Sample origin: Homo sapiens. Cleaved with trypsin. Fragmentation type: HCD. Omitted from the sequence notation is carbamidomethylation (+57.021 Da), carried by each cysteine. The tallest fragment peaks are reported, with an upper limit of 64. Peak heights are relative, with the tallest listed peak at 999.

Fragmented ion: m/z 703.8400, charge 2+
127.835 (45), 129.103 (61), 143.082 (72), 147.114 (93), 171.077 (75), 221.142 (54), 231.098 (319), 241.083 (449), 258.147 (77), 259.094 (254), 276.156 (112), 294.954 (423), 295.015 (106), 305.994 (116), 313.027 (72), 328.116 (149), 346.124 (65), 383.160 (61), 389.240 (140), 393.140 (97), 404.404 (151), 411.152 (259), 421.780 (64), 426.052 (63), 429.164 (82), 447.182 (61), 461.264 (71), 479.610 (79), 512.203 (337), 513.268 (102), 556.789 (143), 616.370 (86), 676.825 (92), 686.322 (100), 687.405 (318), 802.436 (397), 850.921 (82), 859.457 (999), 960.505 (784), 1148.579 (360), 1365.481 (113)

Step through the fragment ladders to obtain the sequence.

The precursor at m/z 703.8400, charge 2+, has a neutral mass of 1405.665 Da.

Take water plus a proton (19.018) as the start and read the y series from the C-terminus:
y1 147.114: +128.096 = K
y2 276.156: +129.042 = E
y3 389.240: +113.084 = L/I
y5 616.370: +227.130 = possibly A + R, or L/I + N, or Q + V
y6 687.405: +71.035 = A
y7 802.436: +115.031 = maybe D
y8 859.457: +57.021 = G
y9 960.505: +101.048 = T
y11 1148.579: +188.074 = possibly G + M, or S + T
Interval from the last y ion to the full peptide (MH+): 258.09 = maybe E + E

The b-ion series, read from the N-terminus, with a start of 1.007 (one proton):
b2 259.094: +258.087 = maybe E + E
b3 346.124: +87.030 = S

Between the cleavages of b 346.124 and y 960.505, by the precursor mass: 101.05 = T

So far the sequence reads (258.087 Da)STTG(115.031 Da)A(227.130 Da)LEK, with masses in place of the unread parts. Read L as L or I.

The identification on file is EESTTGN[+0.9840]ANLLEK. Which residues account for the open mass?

258.087 Da is EE, whose residues add up to 258.085.
115.031 Da is N[+0.9840], whose residues add up to 115.027.
227.130 Da is NL, whose residues add up to 227.127.
Calculated mass 1405.657 Da; observed 1405.665 Da.

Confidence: almost certain, 99%
Fragment annotation: 129.103 -> y(1)-H2O | 147.114 -> y(1) | 231.098 -> a(2) | 241.083 -> b(2)-H2O | 258.147 -> y(2)-H2O | 259.094 -> b(2) | 276.156 -> y(2) | 328.116 -> b(3)-H2O | 346.124 -> b(3) | 389.240 -> y(3) | 429.164 -> b(4)-H2O | 616.370 -> y(5) | 687.405 -> y(6) | 802.436 -> y(7) | 859.457 -> y(8) | 960.505 -> y(9) | 1148.579 -> y(11)